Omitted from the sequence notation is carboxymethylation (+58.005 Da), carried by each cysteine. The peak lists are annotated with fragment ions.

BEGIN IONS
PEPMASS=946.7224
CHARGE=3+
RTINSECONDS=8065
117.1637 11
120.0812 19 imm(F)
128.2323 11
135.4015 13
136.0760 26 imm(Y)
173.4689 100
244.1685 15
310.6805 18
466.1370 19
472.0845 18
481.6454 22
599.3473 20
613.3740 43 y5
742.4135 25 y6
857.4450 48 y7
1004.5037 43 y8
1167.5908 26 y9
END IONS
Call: YNDDSDDSYFTSSSSYFDEPVELR [tentative, 60%]; another sequence or form [tentative, 40%]
Neutral mass: 2837.145 Da

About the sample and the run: This sample is of Homo sapiens origin. Experimental condition: material: immortalized podocytes, streptavidin pulldown; treatment: BioID bait Rac1; genotype: wild type. The enzyme used for digestion was trypsin. Source instrument: Orbitrap Fusion.